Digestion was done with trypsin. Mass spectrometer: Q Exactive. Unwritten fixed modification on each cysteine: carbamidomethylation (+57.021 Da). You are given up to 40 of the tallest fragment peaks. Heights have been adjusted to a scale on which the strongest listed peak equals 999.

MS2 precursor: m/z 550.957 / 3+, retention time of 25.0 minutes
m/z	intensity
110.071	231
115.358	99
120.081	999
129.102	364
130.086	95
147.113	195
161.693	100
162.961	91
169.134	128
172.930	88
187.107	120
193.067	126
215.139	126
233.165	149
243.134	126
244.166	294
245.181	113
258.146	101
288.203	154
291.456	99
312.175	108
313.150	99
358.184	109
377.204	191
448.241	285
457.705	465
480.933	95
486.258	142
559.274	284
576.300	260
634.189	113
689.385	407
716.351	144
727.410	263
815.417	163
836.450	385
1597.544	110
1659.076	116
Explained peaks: Imm-F (120.081), y1-H2O (129.102), y1-NH3 (130.086), y1 (147.113), a2 (215.139), b2 (243.134), y2-H2O (258.146), y3 (377.204), y4 (448.241), b4 (486.258), y5-NH3 (559.274), y5 (576.300), y6 (689.385), b6 (716.351), b7 (815.417), y7 (836.450)
Match: LEKDETVFLQATEK
Confidence: 99%
Other candidates: none in contention
Modifications: none; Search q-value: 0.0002